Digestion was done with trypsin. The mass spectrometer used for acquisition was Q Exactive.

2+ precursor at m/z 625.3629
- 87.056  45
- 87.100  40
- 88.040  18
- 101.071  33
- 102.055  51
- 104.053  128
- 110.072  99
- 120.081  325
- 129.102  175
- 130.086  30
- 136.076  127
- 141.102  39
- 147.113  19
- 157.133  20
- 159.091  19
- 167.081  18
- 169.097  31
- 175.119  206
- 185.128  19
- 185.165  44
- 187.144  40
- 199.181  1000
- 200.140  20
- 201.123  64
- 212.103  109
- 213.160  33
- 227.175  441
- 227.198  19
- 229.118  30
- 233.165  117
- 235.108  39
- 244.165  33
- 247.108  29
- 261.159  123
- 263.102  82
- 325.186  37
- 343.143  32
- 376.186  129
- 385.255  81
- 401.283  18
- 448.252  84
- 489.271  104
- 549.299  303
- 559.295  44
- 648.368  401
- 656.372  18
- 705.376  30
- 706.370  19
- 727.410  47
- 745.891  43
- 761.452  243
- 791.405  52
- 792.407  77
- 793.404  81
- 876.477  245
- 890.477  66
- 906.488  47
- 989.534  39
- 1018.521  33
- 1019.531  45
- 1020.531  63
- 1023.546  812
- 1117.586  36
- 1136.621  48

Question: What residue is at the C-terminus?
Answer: Residue: arginine (R).

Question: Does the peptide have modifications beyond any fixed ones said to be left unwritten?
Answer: None to report.

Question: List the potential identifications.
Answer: IIFDIVTSSVR - high, 99%

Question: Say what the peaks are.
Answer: y1 175.119, y4 448.252, y5 549.299, y6 648.368, y7 761.452, y8 876.477, y9 1023.546, y10 1136.621, b2 227.175, b4 489.271, a2 199.181, internal-IV-CO 185.165, internal-VT 201.123, internal-IV 213.160, internal-DI 229.118, internal-IF-CO 233.165, internal-FD-CO 235.108, internal-IF 261.159, internal-FD 263.102, internal-IFD 376.186, imm(D) 88.040, imm(F) 120.081

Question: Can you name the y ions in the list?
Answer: y1, y4, y5, y6, y7, y8, y9 and y10.

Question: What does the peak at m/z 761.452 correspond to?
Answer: The m/z 761.452 peak is y7, meaning the last 7 residues (IVTSSVR), charge 1+.